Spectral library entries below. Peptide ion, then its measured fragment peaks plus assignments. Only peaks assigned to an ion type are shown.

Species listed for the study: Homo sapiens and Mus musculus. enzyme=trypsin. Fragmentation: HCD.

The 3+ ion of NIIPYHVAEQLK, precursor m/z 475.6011
110.071 999 Imm-H
129.102 671 y1-H2O
130.086 285 y1-NH3
136.076 321 Imm-Y
147.113 556 y1
200.139 330 a2
228.133 104 b2
260.196 88 y2
438.270 88 b4
542.792 152 y9^2
588.335 73 y5
631.328 101 b11-NH3^2
837.467 84 b7
Assignment confidence: very strong, 99%

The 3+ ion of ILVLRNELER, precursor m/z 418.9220
112.087 32 Imm-R-NH3
158.092 34 y1-NH3
175.119 260 y1
185.164 89 int LV-CO
199.180 713 a2
213.160 35 int LV
227.175 207 b2
287.134 14 y2-NH3
408.717 23 y6^2
417.246 42 y3
456.747 14 y7-NH3^2
465.260 158 y7^2
514.795 999 y8^2
562.825 40 y9-NH3^2
571.338 808 y9^2
660.331 43 y5
799.407 65 y6-NH3
912.496 61 y7-NH3
Assignment confidence: very strong, 99%

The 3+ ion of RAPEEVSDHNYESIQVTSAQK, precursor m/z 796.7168
110.071 326 Imm-H
129.102 187 y1-H2O
147.112 239 y1
433.238 178 y4
511.234 395 b9^2
534.288 122 y5
568.260 786 b10^2
583.285 142 b5
633.355 164 y6
649.791 486 b11^2
705.803 142 b12-NH3^2
714.308 689 b12^2
744.373 204 y13-NH3^2
748.826 319 b13-H2O^2
749.313 226 b13-NH3^2
757.825 472 b13^2
761.402 163 y7
790.720 509 prec-H2O^3
791.040 999 prec-NH3^3
805.358 506 b14-H2O^2
814.365 249 b14^2
878.398 578 b15^2
884.414 586 b8
927.933 292 b16^2
961.520 355 y9
1090.573 276 y10
1253.627 352 y11
1367.698 230 y12
Assignment confidence: very strong, 99%

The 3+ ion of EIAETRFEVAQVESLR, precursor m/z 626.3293
120.081 245 Imm-F
175.120 308 y1
215.139 373 a2
243.134 150 b2
300.154 79 int EVA
375.238 59 y3
504.277 199 y4
603.343 221 y5
682.348 62 b6-H2O
714.379 73 y6-NH3
717.892 188 y12^2
731.393 139 y6
773.389 57 y13-H2O^2
782.407 151 y13^2
802.432 133 y7
809.407 100 y14-NH3^2
817.929 999 y14^2
958.461 267 b8-H2O
959.452 76 b8-NH3
976.462 91 b8
1057.517 133 b9-H2O
1075.536 70 b9
1128.563 62 b10-H2O
1256.607 56 b11-H2O
Assignment confidence: very strong, 99%

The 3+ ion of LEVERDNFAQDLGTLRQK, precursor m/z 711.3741
120.081 381 Imm-F
129.102 126 y1-H2O
130.086 69 y1-NH3
147.113 98 y1
200.102 61 int AQ
215.139 352 a2
243.134 425 b2
244.093 108 int QD
315.130 69 int AQD
323.203 38 y5^2
351.716 119 y6^2
408.259 215 y7^2
428.710 73 b7^2
431.272 73 y3
465.774 79 y8^2
502.245 148 b8^2
520.799 52 y9-H2O^2
521.290 122 y9-NH3^2
537.763 49 b9^2
544.357 97 y4
565.320 63 y10^2
601.795 48 b10^2
630.665 45 y16^3
645.405 164 y5
650.789 48 b11-NH3^2
659.306 193 b11^2
684.417 53 y6-H2O
685.402 81 y6-NH3
702.427 999 y6
705.374 74 prec-H2O^3
705.704 206 prec-NH3^3
742.375 55 b6
798.480 35 y7-NH3
815.510 426 y7
831.432 47 y14^2
856.415 337 b7
895.964 91 y15^2
912.524 45 y8-H2O
913.518 59 y8-NH3
929.476 76 b16^2
930.535 617 y8
936.486 58 y16-H2O^2
936.978 146 y16-NH3^2
945.494 352 y16^2
975.483 95 a8
986.452 35 b8-NH3
993.506 71 b17^2
1001.496 134 y17-NH3^2
1003.484 339 b8
1010.016 185 y17^2
1040.583 48 y9-H2O
1041.569 107 y9-NH3
1046.526 101 a9
1058.602 337 y9
1074.520 502 b9
1129.628 104 y10
1202.578 105 b10
1300.572 40 b11-NH3
1317.605 386 b11
Assignment confidence: very strong, 99%